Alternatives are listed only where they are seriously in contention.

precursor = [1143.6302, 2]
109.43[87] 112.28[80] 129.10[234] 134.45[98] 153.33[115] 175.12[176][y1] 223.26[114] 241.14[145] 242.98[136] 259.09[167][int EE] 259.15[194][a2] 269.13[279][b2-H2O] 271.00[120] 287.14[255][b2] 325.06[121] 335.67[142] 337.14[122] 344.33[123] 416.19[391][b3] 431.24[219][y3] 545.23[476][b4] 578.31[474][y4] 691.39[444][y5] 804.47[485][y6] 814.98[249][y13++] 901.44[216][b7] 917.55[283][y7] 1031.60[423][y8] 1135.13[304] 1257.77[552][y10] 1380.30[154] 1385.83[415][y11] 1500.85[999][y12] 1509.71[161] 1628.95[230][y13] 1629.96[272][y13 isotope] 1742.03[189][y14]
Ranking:
1) (+26.02)-LM(+15.99)EELKDQILNIILFQQR: 90%
Explained intensity: 77%; Backbone bonds with an ion: 14 of 17

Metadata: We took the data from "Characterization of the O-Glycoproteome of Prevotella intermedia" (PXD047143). The sample originates from Prevotella intermedia ATCC 25611 = DSM 20706. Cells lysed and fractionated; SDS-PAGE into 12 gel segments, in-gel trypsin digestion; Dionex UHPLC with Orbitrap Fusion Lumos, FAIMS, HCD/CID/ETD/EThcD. Experimental condition: strain: ATCC 25611. Digested with trypsin. The instrument used was Orbitrap Fusion Lumos.